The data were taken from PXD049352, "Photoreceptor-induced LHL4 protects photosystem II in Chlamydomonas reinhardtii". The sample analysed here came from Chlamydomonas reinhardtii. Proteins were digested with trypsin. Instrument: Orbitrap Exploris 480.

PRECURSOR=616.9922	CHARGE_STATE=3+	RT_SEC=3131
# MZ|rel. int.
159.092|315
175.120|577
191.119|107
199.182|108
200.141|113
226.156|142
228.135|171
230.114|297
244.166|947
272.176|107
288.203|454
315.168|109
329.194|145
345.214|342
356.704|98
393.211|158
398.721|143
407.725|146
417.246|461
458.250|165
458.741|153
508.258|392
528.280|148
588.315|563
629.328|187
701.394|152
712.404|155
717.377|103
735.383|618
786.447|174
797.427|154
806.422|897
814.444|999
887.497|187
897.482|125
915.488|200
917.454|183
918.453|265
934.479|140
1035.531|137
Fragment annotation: 244.166 = y2 +PK, 345.214 = y3 +T, 588.315 = y5 +GW, 735.383 = y6 +F, 806.422 = y7 +A, 934.479 = y8 +Q, 1035.531 = y9 +T, 629.328 = b5, 315.168 = b5++, 814.444 = b7 +GK, 407.725 = b7++, 915.488 = b8 +T, 458.250 = b8++, 226.156 = y2-H2O, 717.377 = y6-H2O, 917.454 = y8-NH3, 458.741 = y8-H2O++, 398.721 = b7-H2O++, 897.482 = b8-H2O, 786.447 = a7, 887.497 = a8, 230.114 = int TQ, 528.280 = int EELR, 159.092 = immonium W
Rank 1: TEELRGKTQAFGWTPK (0.99)
Elemental formula: C83H129N23O25; Calculated monoisotopic mass: 1847.9530 Da; Cleavages seen: 8 of 15; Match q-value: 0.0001; Protein match: Uncharacterized protein (CHLRE_06g251150v5, A8HYP8); Taxon: Chlamydomonas reinhardtii; Precursor neutral mass: 1847.955 Da; Residues the ladder does not order: T1-R5, G6-K7, G12-W13, P15-K16